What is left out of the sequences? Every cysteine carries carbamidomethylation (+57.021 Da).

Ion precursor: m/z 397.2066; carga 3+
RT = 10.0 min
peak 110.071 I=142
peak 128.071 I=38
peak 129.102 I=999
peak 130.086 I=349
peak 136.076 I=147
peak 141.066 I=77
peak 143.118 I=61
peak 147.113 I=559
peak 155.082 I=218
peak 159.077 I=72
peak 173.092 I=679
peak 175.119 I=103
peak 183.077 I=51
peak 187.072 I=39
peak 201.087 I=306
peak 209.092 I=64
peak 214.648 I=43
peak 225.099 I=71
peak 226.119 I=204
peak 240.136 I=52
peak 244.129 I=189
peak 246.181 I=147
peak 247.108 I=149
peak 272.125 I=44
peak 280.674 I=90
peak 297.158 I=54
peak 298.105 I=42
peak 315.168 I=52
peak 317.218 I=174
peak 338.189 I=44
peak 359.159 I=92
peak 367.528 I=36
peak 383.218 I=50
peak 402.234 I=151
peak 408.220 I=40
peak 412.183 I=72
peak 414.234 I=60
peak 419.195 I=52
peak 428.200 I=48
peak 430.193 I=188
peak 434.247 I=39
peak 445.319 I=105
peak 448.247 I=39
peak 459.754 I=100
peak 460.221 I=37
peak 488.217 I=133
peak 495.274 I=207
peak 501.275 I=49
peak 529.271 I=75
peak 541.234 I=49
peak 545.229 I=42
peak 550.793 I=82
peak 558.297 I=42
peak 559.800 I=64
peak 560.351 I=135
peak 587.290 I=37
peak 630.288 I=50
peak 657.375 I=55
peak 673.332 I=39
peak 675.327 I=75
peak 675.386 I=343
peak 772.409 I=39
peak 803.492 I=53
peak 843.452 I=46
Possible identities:
1. AEADKN[Deamidated]DKAVK: almost certain
Mods: deamidation on N6; Molecular formula: C49H84N14O20; Mass error: -0.6 ppm; Intensity explained: 63%; Precursor neutral mass: 1188.598 Da; Residues the ladder does not order: A1-E2
Assignments: {"129.10": "y1-H2O", "173.09": "a2", "147.11": "y1", "130.09": "y1-NH3", "201.09": "b2", "495.27": "y9 2+", "244.13": "a3", "430.19": "int(ADKN[Deamidated])", "317.22": "y3", "402.23": "y7 2+", "246.18": "y2", "560.35": "y5", "445.32": "y4", "459.75": "y8 2+", "359.16": "int(DKN[Deamidated])", "280.67": "y5 2+", "550.79": "y10-H2O 2+", "159.08": "int(AD-CO)", "414.23": "int(DKAV)", "315.17": "int(ADK)", "183.08": "b2-H2O", "428.20": "b8-H2O 2+", "272.13": "b3", "338.19": "y6 2+", "214.65": "y4-NH3 2+", "187.07": "int(AD)"}

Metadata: Sample from Homo sapiens. Conditions of this sample: clinical group: histologically normal; time: adult; material: adrenal gland; extract: SDS-PAGE gel protein fractionation; method: gel fractionation, LTQ Orbitrap Elite; fraction: 09. The digesting enzyme was trypsin. Fragmentation technique: HCD.